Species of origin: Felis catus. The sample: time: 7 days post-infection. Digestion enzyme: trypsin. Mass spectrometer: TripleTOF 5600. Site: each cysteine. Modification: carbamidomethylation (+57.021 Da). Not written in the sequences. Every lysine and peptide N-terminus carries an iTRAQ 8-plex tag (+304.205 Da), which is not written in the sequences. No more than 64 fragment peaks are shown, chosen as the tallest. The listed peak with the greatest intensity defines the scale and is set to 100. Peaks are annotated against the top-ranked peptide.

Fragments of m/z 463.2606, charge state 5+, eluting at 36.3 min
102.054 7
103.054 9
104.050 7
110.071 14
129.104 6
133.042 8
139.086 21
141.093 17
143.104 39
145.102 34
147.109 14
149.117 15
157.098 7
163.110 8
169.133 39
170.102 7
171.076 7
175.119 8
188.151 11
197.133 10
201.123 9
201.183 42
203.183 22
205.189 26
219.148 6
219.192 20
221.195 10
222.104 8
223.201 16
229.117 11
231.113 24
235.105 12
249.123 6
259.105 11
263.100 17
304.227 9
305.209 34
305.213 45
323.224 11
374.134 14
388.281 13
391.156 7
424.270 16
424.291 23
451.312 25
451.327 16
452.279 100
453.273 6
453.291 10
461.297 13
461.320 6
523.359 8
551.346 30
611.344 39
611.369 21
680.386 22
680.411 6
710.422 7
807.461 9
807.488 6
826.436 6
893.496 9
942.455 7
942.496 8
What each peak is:
y1 +K	451.31
y2 +C	611.34
y3 +V	710.42
y4 +P	807.46
b1 +F	452.28
b2 +V	551.35
b3 +E	680.39
b5 +FD	942.50
a1	424.29
a2	523.36
internal FDMK	826.44
imm E	102.05
imm M	104.05
imm C(cam)	133.04
whole tag	305.21
Best hit: FVEFDMKPVCK
Conf.: secure
Modifications: only the fixed ones
Formula: C85[13C]21H170N23[15N]3O26S2
Calculated monoisotopic mass: 2311.2837 Da
Matched intensity: 32%
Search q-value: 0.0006